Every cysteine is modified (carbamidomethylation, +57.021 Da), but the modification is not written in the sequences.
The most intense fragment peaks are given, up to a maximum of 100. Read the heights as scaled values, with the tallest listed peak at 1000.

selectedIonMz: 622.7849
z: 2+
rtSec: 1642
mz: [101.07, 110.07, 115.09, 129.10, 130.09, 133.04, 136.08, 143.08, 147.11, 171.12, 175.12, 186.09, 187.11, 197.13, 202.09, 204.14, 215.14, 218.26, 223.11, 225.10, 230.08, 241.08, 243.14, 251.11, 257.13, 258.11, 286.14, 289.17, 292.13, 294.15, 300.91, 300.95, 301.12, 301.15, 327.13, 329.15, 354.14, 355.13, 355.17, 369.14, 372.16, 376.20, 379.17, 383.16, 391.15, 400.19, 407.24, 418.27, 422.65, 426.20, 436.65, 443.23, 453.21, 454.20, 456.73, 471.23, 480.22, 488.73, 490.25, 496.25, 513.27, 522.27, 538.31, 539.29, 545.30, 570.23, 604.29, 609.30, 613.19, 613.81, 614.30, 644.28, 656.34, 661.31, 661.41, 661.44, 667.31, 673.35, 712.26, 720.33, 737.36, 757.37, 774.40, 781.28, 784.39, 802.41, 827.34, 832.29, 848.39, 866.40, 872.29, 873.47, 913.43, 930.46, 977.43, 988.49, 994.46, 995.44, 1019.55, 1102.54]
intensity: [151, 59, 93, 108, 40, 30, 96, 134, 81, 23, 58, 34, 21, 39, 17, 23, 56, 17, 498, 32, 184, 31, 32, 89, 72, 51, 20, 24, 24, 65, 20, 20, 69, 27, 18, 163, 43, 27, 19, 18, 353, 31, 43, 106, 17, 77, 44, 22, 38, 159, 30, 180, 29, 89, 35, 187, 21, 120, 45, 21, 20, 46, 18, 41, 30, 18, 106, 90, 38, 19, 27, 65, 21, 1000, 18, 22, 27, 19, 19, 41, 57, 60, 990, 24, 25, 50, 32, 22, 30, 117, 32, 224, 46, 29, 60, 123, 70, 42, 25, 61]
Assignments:
| m/z | ion |
|---|---|
| 147.11 | y1 |
| 294.15 | y2 |
| 407.24 | y3 |
| 522.27 | y4 |
| 609.30 | y5 |
| 737.36 | y6 |
| 866.40 | y7 |
| 994.46 | y8 |
| 251.11 | b2 |
| 379.17 | b3 |
| 129.10 | y1-H2O |
| 130.09 | y1-NH3 |
| 545.30 | y5-CH4SO |
| 720.33 | y6-NH3 |
| 802.41 | y7-CH4SO |
| 848.39 | y7-H2O |
| 977.43 | y8-NH3 |
| 488.73 | y8-H2O 2+ |
| 223.11 | a2 |
| 101.07 | Imm-Q |
| 136.08 | Imm-Y |
Best hit: SYQEQSDLM(ox)K
Chance of being right: 0.99
Modifications: oxidation on M9; Calculated monoisotopic mass: 1243.5391 Da; Explained intensity: 24%; Backbone bonds with an ion: 8 of 9; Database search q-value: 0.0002; Protein's organism: Carnobacterium maltaromaticum; Observed mass: 1243.555 Da
Another precursor seems to contribute: AANDVIGNNSNR/2 at m/z 622.81, with b2 143.08, y1 175.12, b3 257.13, y2 289.17, b4 372.16, y3 376.20, b5 471.23, y5 604.29, y6 661.31, y7 774.40, y8 873.47, y9 988.49, y10 1102.54

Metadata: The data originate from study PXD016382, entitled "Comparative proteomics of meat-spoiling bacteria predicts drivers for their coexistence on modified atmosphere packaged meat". Digestion of the proteins employed trypsin. The fragmentation method was HCD, and the measurements were made on Q Exactive HF-X.